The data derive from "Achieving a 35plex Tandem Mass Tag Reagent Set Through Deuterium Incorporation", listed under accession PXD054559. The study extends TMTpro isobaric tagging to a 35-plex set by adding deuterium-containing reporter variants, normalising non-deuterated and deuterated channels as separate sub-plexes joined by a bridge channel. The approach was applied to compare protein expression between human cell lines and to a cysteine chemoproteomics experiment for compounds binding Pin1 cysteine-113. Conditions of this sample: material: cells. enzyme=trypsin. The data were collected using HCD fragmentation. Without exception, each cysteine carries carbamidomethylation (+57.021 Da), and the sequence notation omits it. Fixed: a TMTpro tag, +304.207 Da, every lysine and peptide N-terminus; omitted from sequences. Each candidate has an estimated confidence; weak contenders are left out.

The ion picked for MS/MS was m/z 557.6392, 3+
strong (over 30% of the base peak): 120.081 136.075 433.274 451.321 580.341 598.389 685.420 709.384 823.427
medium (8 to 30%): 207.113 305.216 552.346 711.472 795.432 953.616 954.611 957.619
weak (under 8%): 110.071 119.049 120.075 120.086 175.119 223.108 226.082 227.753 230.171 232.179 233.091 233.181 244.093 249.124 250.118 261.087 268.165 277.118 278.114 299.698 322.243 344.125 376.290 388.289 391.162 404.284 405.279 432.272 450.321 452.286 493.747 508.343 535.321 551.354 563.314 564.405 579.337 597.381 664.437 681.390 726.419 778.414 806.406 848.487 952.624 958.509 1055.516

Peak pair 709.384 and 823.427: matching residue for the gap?
Measured gap 114.043 versus residue mass 114.043: a match to asparagine (N).

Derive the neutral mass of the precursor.
Evaluating 3 × (m/z − 1.00728) gives 1669.896 Da.

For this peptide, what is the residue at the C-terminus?
K (lysine).

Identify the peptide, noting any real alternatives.
QFENYSFK - confident, 99%

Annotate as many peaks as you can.
451.321 -> y1, 598.389 -> y2, 299.698 -> y2(2+), 685.420 -> y3, 848.487 -> y4, 433.274 -> b1, 580.341 -> b2, 709.384 -> b3, 823.427 -> b4, 563.314 -> b2-NH3, 806.406 -> b4-NH3, 1055.516 -> b6-H2O, 405.279 -> a1, 552.346 -> a2, 681.390 -> a3, 795.432 -> a4, 226.082 -> int(EN-H2O), 244.093 -> int(EN), 249.124 -> int(FE-CO), 250.118 -> int(NY-CO), 277.118 -> int(FE), 278.114 -> int(NY), 391.162 -> int(FEN), 120.081 -> F immonium, 136.075 -> Y immonium, 305.216 -> whole tag